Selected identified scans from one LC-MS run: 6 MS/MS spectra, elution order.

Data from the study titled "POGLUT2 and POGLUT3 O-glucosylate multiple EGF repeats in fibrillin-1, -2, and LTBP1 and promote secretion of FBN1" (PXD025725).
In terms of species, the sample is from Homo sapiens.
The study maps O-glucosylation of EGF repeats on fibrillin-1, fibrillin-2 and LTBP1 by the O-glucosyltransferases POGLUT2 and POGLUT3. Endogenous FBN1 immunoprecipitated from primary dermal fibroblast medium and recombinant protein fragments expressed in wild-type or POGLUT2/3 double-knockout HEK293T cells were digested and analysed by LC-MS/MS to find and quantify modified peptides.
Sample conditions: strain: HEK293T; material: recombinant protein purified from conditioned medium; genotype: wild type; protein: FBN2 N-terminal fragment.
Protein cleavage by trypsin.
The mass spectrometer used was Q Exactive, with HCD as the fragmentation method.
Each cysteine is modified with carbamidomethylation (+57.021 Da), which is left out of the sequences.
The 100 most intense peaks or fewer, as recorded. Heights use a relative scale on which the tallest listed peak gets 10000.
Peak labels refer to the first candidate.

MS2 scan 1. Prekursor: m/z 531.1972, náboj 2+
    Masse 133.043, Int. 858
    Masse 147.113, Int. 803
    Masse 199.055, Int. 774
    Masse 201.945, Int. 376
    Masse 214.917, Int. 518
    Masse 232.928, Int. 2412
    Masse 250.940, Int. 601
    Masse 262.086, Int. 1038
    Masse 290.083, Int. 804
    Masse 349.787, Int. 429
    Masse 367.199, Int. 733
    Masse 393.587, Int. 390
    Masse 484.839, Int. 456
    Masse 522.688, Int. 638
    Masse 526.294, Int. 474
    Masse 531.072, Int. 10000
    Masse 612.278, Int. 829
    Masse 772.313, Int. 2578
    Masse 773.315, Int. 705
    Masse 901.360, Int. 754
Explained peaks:
147.11: y1
367.20: y3
612.28: y5
772.31: y6
901.36: y7
290.08: b2
133.04: a1
262.09: a2
522.69: precursor-NH3^2
773.32: y6 13C
Hits: {"CECNMGYK": 0.99}
Elemental formula: C41H64N12O15S3; Precursor mass error: +2.1 ppm; Precursor neutral mass: 1060.380 Da

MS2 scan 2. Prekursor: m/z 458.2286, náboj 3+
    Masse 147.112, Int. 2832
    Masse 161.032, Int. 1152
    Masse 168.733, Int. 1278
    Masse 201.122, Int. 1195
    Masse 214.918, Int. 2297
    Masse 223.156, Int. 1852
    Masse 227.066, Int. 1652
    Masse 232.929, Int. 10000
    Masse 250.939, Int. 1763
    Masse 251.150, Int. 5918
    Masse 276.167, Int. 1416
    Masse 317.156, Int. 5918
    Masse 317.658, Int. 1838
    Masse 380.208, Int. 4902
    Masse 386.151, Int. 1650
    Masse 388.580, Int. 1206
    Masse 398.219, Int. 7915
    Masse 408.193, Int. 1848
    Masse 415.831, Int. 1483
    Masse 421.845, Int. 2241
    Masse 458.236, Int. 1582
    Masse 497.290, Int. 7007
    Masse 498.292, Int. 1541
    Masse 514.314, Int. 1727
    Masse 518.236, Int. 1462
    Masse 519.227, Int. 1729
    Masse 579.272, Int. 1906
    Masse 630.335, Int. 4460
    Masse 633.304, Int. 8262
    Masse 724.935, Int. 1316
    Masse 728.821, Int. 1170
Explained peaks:
147.11: y1
408.19: y3
633.30: y5
317.16: y5^2
251.15: b2
398.22: b3
497.29: b4
518.24: y4-H2O
519.23: y4-NH3
380.21: b3-H2O
223.16: a2
317.66: y5^2 13C
498.29: b4 13C
Hits: {"HLFVQDPQTCK": 0.99}
Elemental formula: C60H93N17O18S; Precursor mass error: +2.5 ppm; Precursor neutral mass: 1371.664 Da

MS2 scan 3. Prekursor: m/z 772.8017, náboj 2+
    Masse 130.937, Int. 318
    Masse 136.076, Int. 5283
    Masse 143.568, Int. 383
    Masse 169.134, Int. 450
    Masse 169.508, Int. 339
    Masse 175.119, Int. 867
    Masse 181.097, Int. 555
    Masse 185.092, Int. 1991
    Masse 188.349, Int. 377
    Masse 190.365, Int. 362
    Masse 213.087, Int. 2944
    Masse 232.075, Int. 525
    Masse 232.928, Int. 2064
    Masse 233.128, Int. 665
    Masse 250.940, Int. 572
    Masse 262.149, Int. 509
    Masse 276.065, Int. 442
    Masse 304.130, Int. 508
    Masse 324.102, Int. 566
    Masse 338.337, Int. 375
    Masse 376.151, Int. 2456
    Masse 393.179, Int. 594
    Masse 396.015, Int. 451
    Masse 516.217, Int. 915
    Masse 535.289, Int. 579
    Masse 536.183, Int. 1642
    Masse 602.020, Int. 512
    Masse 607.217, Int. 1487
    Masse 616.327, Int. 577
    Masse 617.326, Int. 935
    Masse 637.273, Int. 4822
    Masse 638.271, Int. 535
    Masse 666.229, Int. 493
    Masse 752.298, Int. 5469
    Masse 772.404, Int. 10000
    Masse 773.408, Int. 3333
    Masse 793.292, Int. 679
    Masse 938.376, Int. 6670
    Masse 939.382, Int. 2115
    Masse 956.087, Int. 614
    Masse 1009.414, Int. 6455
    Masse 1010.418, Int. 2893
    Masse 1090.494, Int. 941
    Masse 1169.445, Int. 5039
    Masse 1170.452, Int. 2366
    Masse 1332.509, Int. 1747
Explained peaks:
175.12: y1
262.15: y2
637.27: y6
752.30: y7
938.38: y8
1009.41: y9
1169.45: y10
1332.51: y11
213.09: b2
376.15: b3
536.18: b4
607.22: b5
793.29: b6
185.09: a2
232.08: internal-CA
324.10: internal-YC
136.08: Y immonium
638.27: y6 13C
939.38: y8 13C
1010.42: y9 13C
1170.45: y10 13C
Hits: {"DPYCAWDGSACSR": 0.99}
Elemental formula: C63H89N19O23S2; Precursor mass error: +4.4 ppm; Precursor neutral mass: 1543.589 Da

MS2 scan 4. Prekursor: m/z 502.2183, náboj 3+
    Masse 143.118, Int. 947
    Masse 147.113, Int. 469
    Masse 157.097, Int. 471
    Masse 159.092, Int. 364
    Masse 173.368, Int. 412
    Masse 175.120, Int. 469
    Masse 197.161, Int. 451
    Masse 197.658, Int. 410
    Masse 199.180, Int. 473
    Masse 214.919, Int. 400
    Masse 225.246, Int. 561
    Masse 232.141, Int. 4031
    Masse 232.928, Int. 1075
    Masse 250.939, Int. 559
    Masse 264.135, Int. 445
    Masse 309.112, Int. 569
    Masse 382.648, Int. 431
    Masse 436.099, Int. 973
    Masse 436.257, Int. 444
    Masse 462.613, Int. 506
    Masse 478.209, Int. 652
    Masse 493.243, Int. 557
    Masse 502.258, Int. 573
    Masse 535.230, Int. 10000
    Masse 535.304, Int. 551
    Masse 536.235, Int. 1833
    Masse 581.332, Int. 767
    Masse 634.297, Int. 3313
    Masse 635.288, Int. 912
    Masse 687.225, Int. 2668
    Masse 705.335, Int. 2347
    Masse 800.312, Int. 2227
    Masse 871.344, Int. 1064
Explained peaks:
175.12: y1
232.14: y2
478.21: y4
535.23: y5
634.30: y6
705.34: y7
436.10: b3
687.23: b6
800.31: b7
871.34: b8
157.10: internal-VG
436.26: internal-PPGLA
536.24: y5 13C
Hits: {"CDCPPGLAVGMDGR": 0.99}
Elemental formula: C59H97N19O21S3; Precursor mass error: +4.1 ppm; Precursor neutral mass: 1503.633 Da

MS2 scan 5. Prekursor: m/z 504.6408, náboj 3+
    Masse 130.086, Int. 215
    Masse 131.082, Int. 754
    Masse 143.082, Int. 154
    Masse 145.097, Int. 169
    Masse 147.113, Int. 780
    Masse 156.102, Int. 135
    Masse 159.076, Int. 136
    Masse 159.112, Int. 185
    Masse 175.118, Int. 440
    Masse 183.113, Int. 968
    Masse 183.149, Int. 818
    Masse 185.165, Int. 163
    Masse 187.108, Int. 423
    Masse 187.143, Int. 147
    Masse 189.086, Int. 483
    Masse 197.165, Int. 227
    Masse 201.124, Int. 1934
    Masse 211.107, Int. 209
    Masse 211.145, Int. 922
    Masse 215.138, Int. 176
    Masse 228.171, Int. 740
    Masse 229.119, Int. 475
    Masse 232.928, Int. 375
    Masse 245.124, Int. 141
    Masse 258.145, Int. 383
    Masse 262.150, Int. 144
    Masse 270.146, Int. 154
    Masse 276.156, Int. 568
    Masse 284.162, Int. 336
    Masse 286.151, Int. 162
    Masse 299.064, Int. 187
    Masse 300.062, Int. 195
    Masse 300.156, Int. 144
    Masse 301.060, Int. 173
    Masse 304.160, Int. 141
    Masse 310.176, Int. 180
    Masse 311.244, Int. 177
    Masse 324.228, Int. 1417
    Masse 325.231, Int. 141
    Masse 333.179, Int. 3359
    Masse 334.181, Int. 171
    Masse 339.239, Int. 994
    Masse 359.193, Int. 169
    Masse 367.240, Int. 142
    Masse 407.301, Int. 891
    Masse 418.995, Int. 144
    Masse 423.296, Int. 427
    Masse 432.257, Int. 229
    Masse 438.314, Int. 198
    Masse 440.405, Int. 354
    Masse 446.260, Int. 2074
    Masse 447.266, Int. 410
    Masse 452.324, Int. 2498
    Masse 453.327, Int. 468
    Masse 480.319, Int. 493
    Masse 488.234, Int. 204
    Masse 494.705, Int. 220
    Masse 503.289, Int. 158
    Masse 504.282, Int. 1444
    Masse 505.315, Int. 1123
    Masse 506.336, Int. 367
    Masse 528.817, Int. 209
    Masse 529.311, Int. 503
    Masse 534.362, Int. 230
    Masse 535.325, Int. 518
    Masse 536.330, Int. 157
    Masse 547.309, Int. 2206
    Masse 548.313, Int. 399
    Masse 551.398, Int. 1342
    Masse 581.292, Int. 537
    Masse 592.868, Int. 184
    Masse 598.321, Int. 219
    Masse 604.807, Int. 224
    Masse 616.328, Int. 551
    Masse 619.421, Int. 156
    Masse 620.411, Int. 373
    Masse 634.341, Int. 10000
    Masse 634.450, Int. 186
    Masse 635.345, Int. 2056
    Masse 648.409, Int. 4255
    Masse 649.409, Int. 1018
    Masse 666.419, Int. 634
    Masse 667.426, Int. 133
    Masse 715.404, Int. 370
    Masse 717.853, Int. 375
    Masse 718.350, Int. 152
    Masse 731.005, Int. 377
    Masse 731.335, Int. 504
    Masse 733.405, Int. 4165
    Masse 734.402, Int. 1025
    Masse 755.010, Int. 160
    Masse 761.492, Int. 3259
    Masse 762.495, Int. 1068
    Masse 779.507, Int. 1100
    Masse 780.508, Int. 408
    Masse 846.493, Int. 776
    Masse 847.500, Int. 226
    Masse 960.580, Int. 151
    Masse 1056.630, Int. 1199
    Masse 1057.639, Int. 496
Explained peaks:
147.11: y1
276.16: y2
333.18: y3
446.26: y4
547.31: y5
634.34: y6
733.41: y7
846.49: y8
1056.63: y10
528.82: y10^2
592.87: y11^2
229.12: b2
666.42: b6
779.51: b7
130.09: y1-NH3
258.15: y2-H2O
616.33: y6-H2O
715.40: y7-H2O
211.11: b2-H2O
310.18: b3-H2O
535.33: b5-H2O
648.41: b6-H2O
761.49: b7-H2O
201.12: a2
159.11: internal-VS-CO
183.15: internal-PL-CO
187.11: internal-VS
187.14: internal-TL-CO
189.09: internal-ST
211.15: internal-PL
215.14: internal-TL
228.17: internal-VK
300.16: internal-LGE
324.23: internal-PLL
339.24: internal-KPL
359.19: internal-STLG
423.30: internal-PLLV
452.32: internal-KPLL
325.23: internal-PLL 13C
334.18: y3 13C
447.27: y4 13C
453.33: internal-KPLL 13C
536.33: b5-H2O 13C
548.31: y5 13C
635.35: y6 13C
649.41: b6-H2O 13C
667.43: b6 13C
734.40: y7 13C
762.50: b7-H2O 13C
780.51: b7 13C
847.50: y8 13C
1057.64: y10 13C
Hits: {"EVVKPLLVSTLGEK": 0.99}
Elemental formula: C69H122N16O21; Precursor mass error: +2.3 ppm; Precursor neutral mass: 1510.901 Da

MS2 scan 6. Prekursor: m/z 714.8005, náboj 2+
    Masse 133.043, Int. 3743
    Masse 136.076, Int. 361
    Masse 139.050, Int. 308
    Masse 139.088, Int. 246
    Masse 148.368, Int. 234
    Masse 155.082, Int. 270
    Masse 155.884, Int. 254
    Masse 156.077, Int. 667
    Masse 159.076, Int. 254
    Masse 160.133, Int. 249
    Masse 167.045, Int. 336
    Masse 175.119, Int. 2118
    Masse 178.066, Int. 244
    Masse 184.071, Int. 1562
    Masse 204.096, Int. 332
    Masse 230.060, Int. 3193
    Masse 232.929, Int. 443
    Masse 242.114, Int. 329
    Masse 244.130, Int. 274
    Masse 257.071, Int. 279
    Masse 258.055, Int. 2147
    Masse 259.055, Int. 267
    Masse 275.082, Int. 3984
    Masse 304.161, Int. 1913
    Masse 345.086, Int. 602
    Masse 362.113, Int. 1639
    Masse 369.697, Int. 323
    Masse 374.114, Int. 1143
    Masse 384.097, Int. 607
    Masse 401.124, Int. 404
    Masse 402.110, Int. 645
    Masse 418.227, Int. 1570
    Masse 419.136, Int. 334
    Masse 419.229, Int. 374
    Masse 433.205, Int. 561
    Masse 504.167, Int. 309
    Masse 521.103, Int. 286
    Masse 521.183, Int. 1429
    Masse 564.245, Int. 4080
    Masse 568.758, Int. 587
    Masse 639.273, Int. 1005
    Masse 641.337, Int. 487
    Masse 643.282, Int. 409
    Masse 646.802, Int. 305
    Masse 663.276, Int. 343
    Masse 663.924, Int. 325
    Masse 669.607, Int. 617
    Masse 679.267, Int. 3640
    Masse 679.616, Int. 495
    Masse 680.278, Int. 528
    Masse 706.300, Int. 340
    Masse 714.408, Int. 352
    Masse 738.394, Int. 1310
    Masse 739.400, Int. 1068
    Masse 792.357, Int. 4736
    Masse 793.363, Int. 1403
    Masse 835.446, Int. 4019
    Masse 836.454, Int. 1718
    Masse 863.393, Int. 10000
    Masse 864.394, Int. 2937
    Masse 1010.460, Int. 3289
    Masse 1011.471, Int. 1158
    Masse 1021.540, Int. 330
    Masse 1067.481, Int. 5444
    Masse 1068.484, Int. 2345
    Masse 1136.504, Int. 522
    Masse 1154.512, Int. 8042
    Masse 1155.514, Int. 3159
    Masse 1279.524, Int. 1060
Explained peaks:
175.12: y1
304.16: y2
433.21: y3
564.25: y4
679.27: y5
792.36: y6
863.39: y7
1010.46: y8
1067.48: y9
1154.51: y10
275.08: b2
362.11: b3
419.14: b4
1136.50: y10-H2O
568.76: y10-H2O^2
257.07: b2-H2O
258.06: b2-NH3
345.09: b3-NH3
401.12: b4-H2O
402.11: b4-NH3
133.04: a1
259.06: b2-NH3 13C
793.36: y6 13C
864.39: y7 13C
1011.47: y8 13C
1068.48: y9 13C
1155.51: y10 13C
Hits: {"CNSGFALDMEER": 0.99}
Elemental formula: C57H89N17O22S2; Precursor mass error: +3.8 ppm; Precursor neutral mass: 1427.586 Da